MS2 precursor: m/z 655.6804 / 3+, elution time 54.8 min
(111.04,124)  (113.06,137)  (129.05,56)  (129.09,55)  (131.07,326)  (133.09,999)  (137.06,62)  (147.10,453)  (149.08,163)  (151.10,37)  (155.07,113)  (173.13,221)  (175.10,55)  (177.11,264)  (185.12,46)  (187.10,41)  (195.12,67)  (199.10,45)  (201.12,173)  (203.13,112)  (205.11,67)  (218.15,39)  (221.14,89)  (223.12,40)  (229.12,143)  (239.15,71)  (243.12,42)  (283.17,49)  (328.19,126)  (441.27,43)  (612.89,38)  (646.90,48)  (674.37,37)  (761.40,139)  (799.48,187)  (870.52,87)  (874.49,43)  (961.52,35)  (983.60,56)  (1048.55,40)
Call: TVTC(cam)IASLASSLSDDLLAK - probable, 90%
PTMs: carbamidomethylation on C4
Molecular formula: C83H145N21O31S
Calculated mass: 1964.0136 Da
Error: +2.9 ppm
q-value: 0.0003
Neutral mass: 1964.019 Da
Stretches of unproven order: T1-V2, T3-A9, D14-L17, A18-K19
Annotation:
173.13 → a2
201.12 → b2
218.15 → y2
674.37 → y6
761.40 → y7
874.49 → y8
961.52 → y9
1048.55 → y10

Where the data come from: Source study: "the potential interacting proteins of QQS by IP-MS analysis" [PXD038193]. The sample under study is from Arabidopsis thaliana. Conditions of this sample: material: anthers; time: flower stage 12-15; genotype: QQS overexpression (35S:QQS-GFP); extract: anti-GFP immunoprecipitation. Digestion was done with trypsin. MS/MS on LTQ, fragmentation by HCD.